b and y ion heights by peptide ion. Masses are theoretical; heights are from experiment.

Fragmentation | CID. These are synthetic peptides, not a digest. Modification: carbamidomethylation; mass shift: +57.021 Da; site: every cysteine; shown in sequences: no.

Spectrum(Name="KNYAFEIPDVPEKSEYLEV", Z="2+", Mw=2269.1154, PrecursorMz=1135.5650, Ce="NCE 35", mz_values=[406.208, 477.246, 589.298, 624.314, 739.351, 753.357, 759.390, 866.441, 867.446, 874.430, 897.446, 932.964, 955.962, 963.493, 996.488, 1012.504, 1014.496, 1071.517, 1077.026, 1078.520, 1093.541, 1177.589, 1192.610, 1307.637, 1403.684, 1404.689, 1517.773, 1531.779, 1618.811, 1646.816, 1747.854, 1793.884, 1864.922], intensity_values=[1, 2, 1, 8, 2, 12, 1, 73, 24, 4, 1, 1, 15, 3, 2, 23, 1, 10, 31, 26, 52, 47, 29, 3, 6, 100, 13, 4, 1, 4, 4, 4, 2], ion=["b3+", "b4+", "b10++", "b5+", "y6+", "b6+", "y13++", "b7+", "y7+", "b15++", "y15++", "y16++", "b16++", "b8+", "y8+", "b17++", "y17++", "y18++", "b18++", "b9+", "y9+", "b10+", "y10+", "y11+", "b12+", "y12+", "y13+", "b13+", "b14+", "y14+", "b15+", "y15+", "y16+"])

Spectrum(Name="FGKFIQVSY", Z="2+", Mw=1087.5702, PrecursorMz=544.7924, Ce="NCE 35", mz_values=[182.081, 205.097, 269.113, 297.176, 333.192, 361.205, 368.182, 410.739, 442.747, 454.255, 471.258, 480.261, 496.240, 593.345, 609.324, 721.403, 756.393, 820.472, 884.488, 907.504, 941.509], intensity_values=[36, 1, 66, 1, 5, 5, 17, 20, 5, 70, 3, 6, 35, 43, 4, 37, 3, 100, 3, 58, 2], ion=["y1+", "b2+", "y2+", "b5++", "b3+", "b6++", "y3+", "b7++", "y7++", "b8++", "y8++", "b4+", "y4+", "b5+", "y5+", "b6+", "y6+", "b7+", "y7+", "b8+", "y8+"])

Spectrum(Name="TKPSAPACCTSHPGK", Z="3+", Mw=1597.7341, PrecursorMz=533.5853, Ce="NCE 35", mz_values=[230.150, 301.187, 557.742, 593.261, 649.784, 685.303], intensity_values=[7, 2, 2, 1, 2, 100], ion=["b2+", "y3+", "y10++", "y11++", "b12++", "y13++"])

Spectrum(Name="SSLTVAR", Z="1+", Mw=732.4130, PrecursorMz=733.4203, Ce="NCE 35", mz_values=[246.156, 288.155, 345.224, 389.203, 446.272, 488.271, 559.356, 646.388], intensity_values=[16, 16, 41, 100, 43, 57, 84, 22], ion=["y2+", "b3+", "y3+", "b4+", "y4+", "b5+", "y5+", "y6+"])

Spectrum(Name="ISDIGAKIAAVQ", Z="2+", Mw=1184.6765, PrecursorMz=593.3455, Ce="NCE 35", mz_values=[201.123, 246.145, 316.150, 317.182, 388.219, 429.234, 470.777, 486.256, 501.303, 520.311, 536.803, 557.293, 629.398, 685.388, 700.435, 757.457, 798.472, 869.509, 870.541, 940.546, 985.568, 1039.615], intensity_values=[5, 5, 9, 9, 4, 15, 9, 73, 5, 69, 7, 35, 7, 9, 9, 31, 11, 36, 20, 25, 5, 100], ion=["b2+", "y2+", "b3+", "y3+", "y4+", "b4+", "b10++", "b5+", "y5+", "b11++", "y11++", "b6+", "y6+", "b7+", "y7+", "y8+", "b8+", "b9+", "y9+", "b10+", "y10+", "b11+"])

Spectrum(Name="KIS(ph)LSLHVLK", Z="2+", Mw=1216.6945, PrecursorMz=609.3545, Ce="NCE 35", mz_values=[242.186, 260.197, 305.154, 359.265, 361.696, 405.266, 409.185, 430.225, 479.760, 488.765, 496.324, 522.269, 536.302, 545.307, 696.440, 722.385, 809.524, 859.444, 958.512, 976.523, 1071.596, 1089.607], intensity_values=[18, 8, 4, 9, 24, 4, 7, 17, 43, 9, 65, 13, 19, 18, 22, 1, 17, 9, 16, 100, 19, 4], ion=["b2+", "y2+", "b5++", "y3+", "b6++", "y7++", "b3+", "b7++", "b8++", "y8++", "y4+", "b4+", "b9++", "y9++", "y6+", "b6+", "y7+", "b7+", "b8+", "y8+", "b9+", "y9+"])

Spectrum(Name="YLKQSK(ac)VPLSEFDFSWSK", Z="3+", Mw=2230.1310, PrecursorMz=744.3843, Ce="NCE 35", mz_values=[277.155, 395.727, 420.224, 445.261, 493.787, 507.256, 533.308, 550.329, 593.845, 620.340, 654.325, 658.366, 671.819, 721.354, 731.901, 769.352, 789.414, 790.446, 862.948, 889.514, 906.464, 913.952, 916.420, 977.999, 999.504, 1043.020, 1045.463, 1099.651, 1132.495, 1245.579, 1342.631], intensity_values=[1, 2, 3, 10, 4, 5, 2, 7, 5, 1, 5, 10, 100, 9, 6, 8, 4, 9, 2, 46, 4, 2, 15, 3, 6, 3, 9, 2, 21, 2, 17], ion=["b2+", "b6++", "y3+", "b7++", "b8++", "y4+", "b4+", "b9++", "b10++", "b5+", "y5+", "b11++", "y11++", "y12++", "b12++", "y6+", "b13++", "b6+", "b14++", "b7+", "b15++", "y15++", "y7+", "y16++", "b16++", "b17++", "y8+", "b9+", "y9+", "y10+", "y11+"])

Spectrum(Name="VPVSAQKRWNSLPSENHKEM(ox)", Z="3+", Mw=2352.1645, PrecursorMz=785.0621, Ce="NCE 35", mz_values=[295.096, 296.197, 423.191, 454.266, 494.214, 550.756, 560.250, 582.325, 583.825, 627.341, 674.293, 683.883, 710.420, 732.410, 744.333, 775.926, 803.335, 822.383, 840.447, 886.431, 890.367, 897.468, 950.460, 965.998, 985.979, 987.420, 1029.495, 1079.029, 1094.567, 1100.504, 1127.555, 1187.536, 1366.759], intensity_values=[4, 4, 11, 2, 24, 4, 9, 4, 11, 7, 20, 100, 6, 6, 4, 4, 4, 11, 15, 11, 4, 15, 7, 35, 17, 85, 76, 54, 7, 6, 11, 4, 9], ion=["y2+", "b3+", "y3+", "b5+", "y8++", "y9++", "y4+", "b6+", "b10++", "b11++", "y5+", "b12++", "b7+", "b13++", "y12++", "b14++", "y6+", "y13++", "b15++", "y14++", "y7+", "b16++", "y15++", "b17++", "y16++", "y8+", "y17++", "y18++", "b19++", "y9+", "y19++", "y10+", "b12+"])

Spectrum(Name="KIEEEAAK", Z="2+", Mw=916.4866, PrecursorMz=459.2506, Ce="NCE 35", mz_values=[147.113, 218.150, 242.186, 289.187, 338.661, 371.229, 386.198, 395.203, 500.271, 547.272, 676.315, 700.351, 771.388, 789.399], intensity_values=[14, 32, 6, 79, 100, 2, 1, 5, 1, 2, 30, 2, 3, 2], ion=["y1+", "y2+", "b2+", "y3+", "y6++", "b3+", "b7++", "y7++", "b4+", "y5+", "y6+", "b6+", "b7+", "y7+"])

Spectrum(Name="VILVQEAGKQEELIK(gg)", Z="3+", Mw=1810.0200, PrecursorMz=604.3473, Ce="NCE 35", mz_values=[213.160, 261.156, 326.244, 374.240, 425.312, 487.324, 529.796, 533.816, 565.314, 629.836, 662.859, 682.413, 693.865, 719.401, 743.399, 745.409, 753.451, 775.943, 799.941, 856.483], intensity_values=[8, 13, 3, 6, 2, 2, 1, 4, 2, 1, 6, 1, 7, 24, 12, 2, 1, 9, 100, 3], ion=["b2+", "y1+", "b3+", "y2+", "b4+", "y3+", "y8++", "b10++", "y9++", "y10++", "b12++", "b6+", "y11++", "b13++", "y12++", "y5+", "b7+", "b14++", "y13++", "y14++"])

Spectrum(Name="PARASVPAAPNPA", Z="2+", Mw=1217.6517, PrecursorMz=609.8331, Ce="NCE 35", mz_values=[187.108, 301.151, 398.203, 411.235, 459.761, 469.241, 483.267, 516.783, 565.309, 582.336, 637.330, 679.389, 736.399, 750.426, 821.463, 918.516, 1032.558], intensity_values=[11, 2, 37, 2, 2, 8, 2, 11, 8, 49, 48, 1, 2, 10, 100, 2, 32], ion=["y2+", "y3+", "y4+", "b9++", "b10++", "y5+", "b5+", "b11++", "b12++", "b6+", "y7+", "b7+", "y8+", "b8+", "b9+", "b10+", "b11+"])

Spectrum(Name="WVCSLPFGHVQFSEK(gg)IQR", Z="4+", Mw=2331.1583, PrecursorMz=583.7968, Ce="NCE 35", mz_values=[286.155, 303.178, 329.703, 416.262, 416.895, 437.741, 446.186, 462.581, 481.588, 511.275, 530.611, 533.218, 542.755, 562.962, 575.304, 600.657, 624.838, 629.667, 639.642, 646.302, 656.319, 658.399, 677.337, 683.011, 693.368, 716.034, 720.023, 721.879, 729.853, 773.369, 787.442, 795.413, 837.890, 843.939, 874.474, 900.481, 943.997, 1021.543], intensity_values=[6, 4, 3, 8, 2, 3, 3, 1, 2, 2, 1, 2, 2, 29, 18, 3, 1, 5, 2, 3, 2, 4, 12, 100, 2, 11, 2, 6, 2, 1, 3, 3, 1, 19, 1, 6, 3, 1], ion=["b2+", "y2+", "y4++", "y3+", "y9+++", "y6++", "b3+", "y10+++", "y11+++", "y7++", "y12+++", "b4+", "b9++", "y13+++", "y8++", "y14+++", "y9++", "y15+++", "b15+++", "b5+", "b11++", "y4+", "b16+++", "y16+++", "y10++", "y17+++", "b17+++", "y11++", "b12++", "b13++", "y5+", "y12++", "b14++", "y13++", "y6+", "y14++", "y15++", "y7+"])

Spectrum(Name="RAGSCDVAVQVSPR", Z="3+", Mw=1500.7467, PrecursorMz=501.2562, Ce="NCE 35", mz_values=[175.119, 228.146, 272.172, 285.167, 293.669, 324.132, 343.203, 359.204, 373.666, 378.722, 409.185, 428.256, 458.272, 485.769, 522.748, 565.785, 572.282, 586.331, 615.798, 647.257, 664.325, 673.330, 685.399, 746.325, 756.436, 817.362, 916.431, 1044.489], intensity_values=[2, 4, 18, 6, 9, 2, 16, 60, 10, 9, 30, 2, 93, 2, 27, 2, 100, 47, 33, 6, 2, 1, 13, 9, 11, 22, 6, 1], ion=["y1+", "b2+", "y2+", "b3+", "y5++", "b6++", "y6++", "y3+", "b7++", "y7++", "b8++", "y8++", "y4+", "y9++", "b10++", "y10++", "b11++", "y5+", "b12++", "b6+", "b13++", "y13++", "y6+", "b7+", "y7+", "b8+", "b9+", "b10+"])